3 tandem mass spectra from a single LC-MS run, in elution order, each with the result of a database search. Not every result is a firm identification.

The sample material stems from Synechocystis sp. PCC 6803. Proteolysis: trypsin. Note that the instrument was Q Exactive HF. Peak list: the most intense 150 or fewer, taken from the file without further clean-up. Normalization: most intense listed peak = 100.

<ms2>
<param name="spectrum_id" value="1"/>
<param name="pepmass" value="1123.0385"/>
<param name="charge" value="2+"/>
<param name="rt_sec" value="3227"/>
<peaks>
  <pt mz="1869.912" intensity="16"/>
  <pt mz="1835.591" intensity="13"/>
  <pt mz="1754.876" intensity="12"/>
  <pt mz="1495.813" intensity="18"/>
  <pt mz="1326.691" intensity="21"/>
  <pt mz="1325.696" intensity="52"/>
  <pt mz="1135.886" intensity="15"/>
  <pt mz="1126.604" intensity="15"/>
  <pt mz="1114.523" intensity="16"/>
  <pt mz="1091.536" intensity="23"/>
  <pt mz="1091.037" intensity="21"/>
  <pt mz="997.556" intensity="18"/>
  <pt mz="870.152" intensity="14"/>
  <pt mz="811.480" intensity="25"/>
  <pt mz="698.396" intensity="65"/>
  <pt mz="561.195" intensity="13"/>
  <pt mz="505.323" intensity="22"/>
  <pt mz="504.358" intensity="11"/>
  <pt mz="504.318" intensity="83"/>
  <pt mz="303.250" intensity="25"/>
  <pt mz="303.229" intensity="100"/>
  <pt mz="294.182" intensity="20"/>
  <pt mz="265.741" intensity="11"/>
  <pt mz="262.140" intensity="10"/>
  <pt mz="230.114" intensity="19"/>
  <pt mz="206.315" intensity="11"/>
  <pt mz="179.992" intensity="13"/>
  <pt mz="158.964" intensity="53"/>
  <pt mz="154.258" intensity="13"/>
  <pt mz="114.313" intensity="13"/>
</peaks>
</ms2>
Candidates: {"TGAM(ox)NSGDGIAQEWIGHPIFK": "99%"}
Modified residues: oxidation on M4
Monoisotopic mass: 2244.0634 Da
Mass error: -0.4 ppm
Protein match: Photosystem II CP47 reaction center protein (psbB, P05429)
Residues the ladder does not order: T1-A3, M4-N5, S6-D8, G9-I10, A11-Q12, G16-H17, P18-I19, F20-K21
Fragment annotation: b3 230.114, y2 294.182, y4 504.318, y4 iso1 505.323, b6-17 561.195, y6 698.396, y7 811.480, y8 997.556, parent-64^2 1091.037, parent-64^2 iso1 1091.536, parent-17^2 1114.523, y9 1126.604, y11 1325.696, y11 iso1 1326.691, y13 1495.813, y16 1754.876

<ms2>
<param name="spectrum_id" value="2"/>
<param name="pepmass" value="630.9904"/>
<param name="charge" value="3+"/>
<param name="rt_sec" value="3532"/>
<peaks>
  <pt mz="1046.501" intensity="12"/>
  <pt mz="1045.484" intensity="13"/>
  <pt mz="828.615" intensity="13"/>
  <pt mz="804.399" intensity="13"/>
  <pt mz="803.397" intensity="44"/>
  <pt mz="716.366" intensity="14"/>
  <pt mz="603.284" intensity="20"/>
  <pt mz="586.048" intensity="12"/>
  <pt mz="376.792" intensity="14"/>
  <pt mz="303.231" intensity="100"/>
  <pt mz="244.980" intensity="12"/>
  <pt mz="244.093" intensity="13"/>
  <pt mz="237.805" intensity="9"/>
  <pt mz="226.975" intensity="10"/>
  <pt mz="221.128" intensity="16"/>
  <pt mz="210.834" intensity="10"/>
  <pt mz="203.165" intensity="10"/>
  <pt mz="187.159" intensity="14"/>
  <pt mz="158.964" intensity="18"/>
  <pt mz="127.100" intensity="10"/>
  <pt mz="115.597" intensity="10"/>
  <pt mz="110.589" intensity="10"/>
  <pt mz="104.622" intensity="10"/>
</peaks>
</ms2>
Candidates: {"TFLVDQAEAISLANENR": "60%"}
Fragment annotation: a2 221.128, y5 603.284, y6 716.366, y7 803.397, y7 iso1 804.399

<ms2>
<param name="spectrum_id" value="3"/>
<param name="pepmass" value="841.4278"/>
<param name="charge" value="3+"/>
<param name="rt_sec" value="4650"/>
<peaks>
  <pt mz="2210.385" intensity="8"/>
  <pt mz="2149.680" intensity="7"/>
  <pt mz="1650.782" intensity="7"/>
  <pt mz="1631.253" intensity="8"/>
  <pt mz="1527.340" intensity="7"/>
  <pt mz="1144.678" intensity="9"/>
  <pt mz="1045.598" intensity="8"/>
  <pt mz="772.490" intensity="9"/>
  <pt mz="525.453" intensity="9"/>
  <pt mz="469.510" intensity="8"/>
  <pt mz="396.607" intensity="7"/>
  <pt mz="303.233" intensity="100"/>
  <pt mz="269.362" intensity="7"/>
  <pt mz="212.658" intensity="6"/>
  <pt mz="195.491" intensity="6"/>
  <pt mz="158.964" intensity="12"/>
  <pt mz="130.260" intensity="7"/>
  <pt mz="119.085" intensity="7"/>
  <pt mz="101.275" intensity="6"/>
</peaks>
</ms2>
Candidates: {"EETETDLFGEQVVLC(cam)GGLTALIK": "60%"}
Fragment annotation: y8 772.490, y10 1045.598, y11 1144.678